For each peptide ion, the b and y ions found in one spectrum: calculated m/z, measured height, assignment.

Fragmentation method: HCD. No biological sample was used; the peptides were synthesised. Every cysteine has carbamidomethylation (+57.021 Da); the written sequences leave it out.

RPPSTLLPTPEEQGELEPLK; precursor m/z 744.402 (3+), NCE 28
mz=147.113; intensity=12.3; ion=y1
mz=254.161; intensity=11.0; ion=b2
mz=260.197; intensity=1.6; ion=y2
mz=357.250; intensity=34.0; ion=y3
mz=431.761; intensity=24.6; ion=b8^2
mz=457.253; intensity=2.2; ion=y8^2
mz=486.292; intensity=8.2; ion=y4
mz=530.811; intensity=4.8; ion=b10^2
mz=595.332; intensity=3.4; ion=b11^2
mz=599.376; intensity=6.1; ion=y5
mz=659.854; intensity=7.5; ion=b12^2
mz=685.346; intensity=92.0; ion=y12^2
mz=723.883; intensity=7.2; ion=b13^2
mz=728.419; intensity=3.6; ion=y6
mz=733.872; intensity=2.6; ion=y13^2
mz=785.440; intensity=27.7; ion=y7
mz=816.915; intensity=5.3; ion=b15^2
mz=862.515; intensity=100.0; ion=b8
mz=873.457; intensity=5.8; ion=b16^2
mz=913.499; intensity=11.4; ion=y8
mz=937.978; intensity=7.5; ion=b17^2
mz=1042.542; intensity=16.1; ion=y9
mz=1171.584; intensity=10.0; ion=y10
mz=1189.658; intensity=4.3; ion=b11
mz=1369.685; intensity=45.9; ion=y12

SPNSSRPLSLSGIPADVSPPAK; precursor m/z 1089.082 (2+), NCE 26
mz=147.113; intensity=1.2; ion=y1
mz=315.203; intensity=7.1; ion=y3
mz=412.255; intensity=100.0; ion=y4
mz=499.287; intensity=26.0; ion=y5
mz=592.307; intensity=2.3; ion=b12^2
mz=598.356; intensity=29.8; ion=y6
mz=629.300; intensity=6.8; ion=b6
mz=648.849; intensity=3.3; ion=b13^2
mz=713.383; intensity=4.8; ion=y7
mz=839.437; intensity=2.0; ion=b8
mz=881.473; intensity=42.5; ion=y9
mz=883.458; intensity=3.4; ion=b18^2
mz=931.984; intensity=6.5; ion=b19^2
mz=940.018; intensity=2.8; ion=y19^2
mz=997.039; intensity=4.8; ion=y20^2
mz=1016.029; intensity=5.5; ion=b21^2
mz=1039.553; intensity=5.0; ion=b10
mz=1051.578; intensity=2.3; ion=y11
mz=1126.585; intensity=2.3; ion=b11
mz=1138.610; intensity=4.2; ion=y12
mz=1183.607; intensity=2.6; ion=b12
mz=1296.691; intensity=48.0; ion=b13
mz=1464.781; intensity=3.9; ion=b15
mz=1548.863; intensity=3.9; ion=y16
mz=1579.807; intensity=32.2; ion=b16
mz=1678.876; intensity=16.5; ion=b17
mz=1765.908; intensity=58.9; ion=b18

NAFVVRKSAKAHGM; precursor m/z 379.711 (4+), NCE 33
mz=150.058; intensity=46.5; ion=y1
mz=186.087; intensity=6.4; ion=b2
mz=207.080; intensity=26.5; ion=y2
mz=329.184; intensity=8.7; ion=y9^3
mz=344.139; intensity=28.2; ion=y3
mz=351.174; intensity=7.2; ion=y7^2
mz=362.206; intensity=39.6; ion=y10^3
mz=395.229; intensity=100.0; ion=y11^3
mz=415.176; intensity=18.4; ion=y4
mz=444.252; intensity=24.6; ion=y12^3
mz=493.272; intensity=11.5; ion=y9^2
mz=542.806; intensity=84.3; ion=y10^2
mz=592.340; intensity=65.8; ion=y11^2
mz=614.308; intensity=6.8; ion=y6
mz=665.874; intensity=8.8; ion=y12^2
mz=701.340; intensity=4.4; ion=y7

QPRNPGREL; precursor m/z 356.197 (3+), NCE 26
mz=132.102; intensity=3.5; ion=y1
mz=286.164; intensity=100.0; ion=y5^2
mz=297.161; intensity=6.5; ion=b5^2
mz=382.220; intensity=10.3; ion=b3
mz=403.723; intensity=1.7; ion=b7^2
mz=417.246; intensity=9.6; ion=y3
mz=421.236; intensity=4.2; ion=y7^2
mz=468.244; intensity=5.4; ion=b8^2
mz=469.762; intensity=44.8; ion=y8^2
mz=474.267; intensity=78.3; ion=y4
mz=496.263; intensity=4.9; ion=b4
mz=571.320; intensity=57.3; ion=y5
mz=685.363; intensity=3.4; ion=y6

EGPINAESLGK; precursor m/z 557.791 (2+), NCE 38
mz=147.113; intensity=14.4; ion=y1
mz=187.071; intensity=7.6; ion=b2
mz=204.134; intensity=63.9; ion=y2
mz=284.124; intensity=5.7; ion=b3
mz=317.218; intensity=28.3; ion=y3
mz=397.208; intensity=0.6; ion=b4
mz=404.250; intensity=53.5; ion=y4
mz=464.759; intensity=13.5; ion=y9^2
mz=533.293; intensity=26.5; ion=y5
mz=604.330; intensity=49.8; ion=y6
mz=711.331; intensity=0.7; ion=b7
mz=718.373; intensity=100.0; ion=y7
mz=831.457; intensity=28.1; ion=y8
mz=928.510; intensity=6.0; ion=y9
mz=985.531; intensity=2.3; ion=y10

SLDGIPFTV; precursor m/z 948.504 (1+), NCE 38
mz=118.086; intensity=7.0; ion=y1
mz=201.123; intensity=100.0; ion=b2
mz=219.134; intensity=78.5; ion=y2
mz=316.150; intensity=27.5; ion=b3
mz=366.202; intensity=16.0; ion=y3
mz=373.172; intensity=37.7; ion=b4
mz=463.255; intensity=29.2; ion=y4

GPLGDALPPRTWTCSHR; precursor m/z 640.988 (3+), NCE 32
mz=155.081; intensity=29.1; ion=b2
mz=175.119; intensity=12.4; ion=y1
mz=268.166; intensity=9.1; ion=b3
mz=312.178; intensity=1.0; ion=y2
mz=325.187; intensity=2.5; ion=b4
mz=440.214; intensity=1.9; ion=b5
mz=600.788; intensity=4.9; ion=y9^2
mz=624.335; intensity=5.3; ion=b7
mz=631.338; intensity=1.8; ion=b12^2
mz=649.315; intensity=67.1; ion=y10^2
mz=705.857; intensity=31.7; ion=y11^2
mz=741.375; intensity=47.7; ion=y12^2
mz=798.889; intensity=22.3; ion=y13^2
mz=827.399; intensity=100.0; ion=y14^2
mz=883.941; intensity=44.2; ion=y15^2

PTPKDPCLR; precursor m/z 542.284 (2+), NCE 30
mz=175.119; intensity=3.9; ion=y1
mz=199.108; intensity=18.5; ion=b2
mz=288.203; intensity=0.5; ion=y2
mz=394.708; intensity=6.8; ion=y6^2
mz=443.234; intensity=100.0; ion=y7^2
mz=493.758; intensity=13.5; ion=y8^2
mz=539.282; intensity=3.9; ion=b5
mz=545.286; intensity=68.7; ion=y4
mz=660.313; intensity=24.7; ion=y5
mz=788.408; intensity=8.9; ion=y6
mz=885.461; intensity=48.9; ion=y7
mz=986.509; intensity=2.5; ion=y8

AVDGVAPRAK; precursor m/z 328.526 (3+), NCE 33
mz=147.113; intensity=10.9; ion=y1
mz=171.113; intensity=15.0; ion=b2
mz=218.150; intensity=6.5; ion=y2
mz=236.156; intensity=8.9; ion=y4^2
mz=271.674; intensity=7.8; ion=y5^2
mz=374.251; intensity=5.8; ion=y3
mz=471.304; intensity=75.5; ion=y4
mz=542.341; intensity=100.0; ion=y5
mz=641.409; intensity=9.4; ion=y6
mz=698.431; intensity=9.7; ion=y7
mz=813.458; intensity=5.4; ion=y8

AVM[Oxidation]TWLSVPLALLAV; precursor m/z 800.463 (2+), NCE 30
mz=118.086; intensity=15.7; ion=y1
mz=171.113; intensity=29.5; ion=b2
mz=189.123; intensity=82.8; ion=y2
mz=302.207; intensity=32.3; ion=y3
mz=318.148; intensity=90.9; ion=b3
mz=415.292; intensity=14.3; ion=y4
mz=419.196; intensity=60.2; ion=b4
mz=605.275; intensity=59.9; ion=b5
mz=696.465; intensity=100.0; ion=y7
mz=718.359; intensity=85.3; ion=b6
mz=805.391; intensity=39.3; ion=b7
mz=904.460; intensity=95.7; ion=b8
mz=1001.512; intensity=13.8; ion=b9
mz=1185.634; intensity=41.3; ion=b11